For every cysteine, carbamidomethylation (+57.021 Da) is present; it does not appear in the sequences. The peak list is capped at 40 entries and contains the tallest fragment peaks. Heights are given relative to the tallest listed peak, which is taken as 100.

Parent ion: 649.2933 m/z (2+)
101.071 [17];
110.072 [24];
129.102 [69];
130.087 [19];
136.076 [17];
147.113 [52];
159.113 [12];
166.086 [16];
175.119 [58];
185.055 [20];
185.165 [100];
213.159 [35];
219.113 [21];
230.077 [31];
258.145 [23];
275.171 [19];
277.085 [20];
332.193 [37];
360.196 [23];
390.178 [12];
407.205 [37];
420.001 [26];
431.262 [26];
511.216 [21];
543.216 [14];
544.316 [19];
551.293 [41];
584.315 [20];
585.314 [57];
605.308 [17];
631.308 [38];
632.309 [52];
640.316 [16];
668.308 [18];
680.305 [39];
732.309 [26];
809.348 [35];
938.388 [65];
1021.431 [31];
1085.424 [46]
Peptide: IVM[Oxidation]EEGCSTQK
Est. probability: 99%
Chemical formula: C51H88N14O21S2 | Mass error: +2.4 ppm | Backbone bonds with an ion: 6 of 10 | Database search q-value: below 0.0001 | Species: Homo sapiens
Peak identities:
immonium Q 101.071
y1-H2O 129.102
y1-NH3 130.087
y1 147.113
a2 185.165
b2 213.159
y2-NH3 258.145
y2 275.171
b3 360.196
y9-CH4SO^2+ 511.216
y9^2+ 543.216
y6 680.305
y7 809.348
y8 938.388
y9-CH4SO 1021.431
y9 1085.424

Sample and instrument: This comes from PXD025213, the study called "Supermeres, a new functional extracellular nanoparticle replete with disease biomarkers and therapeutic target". The origin of the sample is Homo sapiens. Protease used: trypsin. The fragmentation method was HCD, and the measurements were made on Q Exactive Plus.